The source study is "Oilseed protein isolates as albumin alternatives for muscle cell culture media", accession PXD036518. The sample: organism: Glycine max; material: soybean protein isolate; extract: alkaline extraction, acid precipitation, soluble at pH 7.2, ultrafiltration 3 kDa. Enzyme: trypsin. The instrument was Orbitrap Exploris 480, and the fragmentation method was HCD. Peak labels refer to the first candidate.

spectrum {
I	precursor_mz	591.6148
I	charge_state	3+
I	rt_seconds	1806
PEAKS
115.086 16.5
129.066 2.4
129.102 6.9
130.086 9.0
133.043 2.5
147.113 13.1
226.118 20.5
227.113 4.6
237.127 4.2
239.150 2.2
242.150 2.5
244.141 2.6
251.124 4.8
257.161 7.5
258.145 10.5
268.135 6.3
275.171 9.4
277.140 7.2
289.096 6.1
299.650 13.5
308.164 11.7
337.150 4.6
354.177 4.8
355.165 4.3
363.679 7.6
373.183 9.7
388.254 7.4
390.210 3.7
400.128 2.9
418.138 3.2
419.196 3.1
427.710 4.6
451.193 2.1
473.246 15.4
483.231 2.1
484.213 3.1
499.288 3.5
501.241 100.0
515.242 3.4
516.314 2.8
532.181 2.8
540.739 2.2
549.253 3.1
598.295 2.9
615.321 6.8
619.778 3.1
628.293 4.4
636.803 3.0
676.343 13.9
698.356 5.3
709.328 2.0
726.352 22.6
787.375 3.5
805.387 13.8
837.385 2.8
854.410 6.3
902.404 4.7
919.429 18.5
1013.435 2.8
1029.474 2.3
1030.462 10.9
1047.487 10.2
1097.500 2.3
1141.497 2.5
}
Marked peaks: 147.113: y1, 275.171: y2, 388.254: y3, 516.314: y4, 676.343: y5, 805.387: y6, 919.429: y7, 1047.487: y8, 636.803: y10²⁺, 244.141: b2, 373.183: b3, 501.241: b4, 251.124: b4²⁺, 598.295: b5, 299.650: b5²⁺, 726.352: b6, 363.679: b6²⁺, 854.410: b7, 427.710: b7²⁺, 1097.500: b9, 549.253: b9²⁺, 129.102: y1-H2O, 130.086: y1-NH3, 257.161: y2-H2O, 258.145: y2-NH3, 499.288: y4-NH3, 787.375: y6-H2O, 902.404: y7-NH3, 1029.474: y8-H2O, 1030.462: y8-NH3, 515.242: y8-H2O²⁺, 628.293: y10-NH3²⁺, 227.113: b2-NH3, 483.231: b4-H2O, 484.213: b4-NH3, 709.328: b6-NH3, 355.165: b6-NH3²⁺, 837.385: b7-NH3, 419.196: b7-NH3²⁺, 540.739: b9-NH3²⁺, 473.246: a4, 698.356: a6, 226.118: internal QP, 242.150: internal QI, 289.096: internal C[Carbamidomethyl]Q, 354.177: internal QPQ, 400.128: internal EC[Carbamidomethyl]Q-H2O, 418.138: internal EC[Carbamidomethyl]Q, 532.181: internal QNEC[Carbamidomethyl], 133.043: immonium C(cam)
Best hit: SREQPQQNEC[Carbamidomethyl]QIQK, 99%
Formula: C70H117N25O27S
Monoisotopic mass: 1771.8271 Da
Error: -2.6 ppm
Share of listed intensity explained: 85%
Bond coverage: 12 of 13
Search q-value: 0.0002
Observed mass: 1771.823 Da
Stretches of unproven order: S1-R2